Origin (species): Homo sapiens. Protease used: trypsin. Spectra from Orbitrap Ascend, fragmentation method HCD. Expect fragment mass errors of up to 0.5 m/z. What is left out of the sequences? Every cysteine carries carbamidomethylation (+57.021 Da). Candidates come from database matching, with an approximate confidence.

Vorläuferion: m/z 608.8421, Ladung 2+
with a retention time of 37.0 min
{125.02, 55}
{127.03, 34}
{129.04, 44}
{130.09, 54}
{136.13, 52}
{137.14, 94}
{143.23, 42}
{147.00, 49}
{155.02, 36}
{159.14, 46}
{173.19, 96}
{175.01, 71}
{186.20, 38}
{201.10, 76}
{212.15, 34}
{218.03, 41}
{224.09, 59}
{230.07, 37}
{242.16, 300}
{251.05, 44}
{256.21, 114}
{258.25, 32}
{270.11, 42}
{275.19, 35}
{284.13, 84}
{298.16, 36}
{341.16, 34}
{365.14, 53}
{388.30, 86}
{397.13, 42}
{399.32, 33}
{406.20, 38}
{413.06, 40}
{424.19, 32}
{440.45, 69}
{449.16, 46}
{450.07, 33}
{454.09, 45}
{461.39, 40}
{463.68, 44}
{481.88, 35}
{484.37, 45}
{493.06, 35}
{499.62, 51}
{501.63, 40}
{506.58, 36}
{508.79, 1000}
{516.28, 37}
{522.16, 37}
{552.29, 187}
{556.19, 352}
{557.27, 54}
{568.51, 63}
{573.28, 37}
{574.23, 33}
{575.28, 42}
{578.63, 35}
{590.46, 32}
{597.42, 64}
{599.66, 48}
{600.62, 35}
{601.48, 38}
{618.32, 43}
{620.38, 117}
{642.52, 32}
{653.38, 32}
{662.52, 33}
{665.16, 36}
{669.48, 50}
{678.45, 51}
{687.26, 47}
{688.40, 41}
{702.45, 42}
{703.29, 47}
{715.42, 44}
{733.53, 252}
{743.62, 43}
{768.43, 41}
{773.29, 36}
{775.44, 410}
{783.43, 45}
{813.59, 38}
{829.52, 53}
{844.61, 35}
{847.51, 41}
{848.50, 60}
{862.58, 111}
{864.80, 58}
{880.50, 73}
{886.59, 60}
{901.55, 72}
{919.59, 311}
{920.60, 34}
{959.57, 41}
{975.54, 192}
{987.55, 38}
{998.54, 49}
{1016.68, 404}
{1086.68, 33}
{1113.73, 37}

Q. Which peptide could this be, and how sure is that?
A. LSPWIR[Label:13C(6)15N(4)]PDSK[Label:13C(6)15N(2)]
Match probability: 0.99

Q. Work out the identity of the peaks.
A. 508.79 = y8++, 1016.68 = y8+, 919.59 = y7+, 242.16 = y2+, 733.53 = y6+, 975.54 = b8+, 552.29 = y9++, 620.38 = y5+, 173.19 = a2+, 137.14 = y1-H2O+, 201.10 = b2+, 901.55 = y7-H2O+, 597.42 = b5+, 159.14 = Imm-W, 484.37 = b4+, 715.42 = y6-H2O+, 298.16 = b3+, 920.60 = y7+ iso1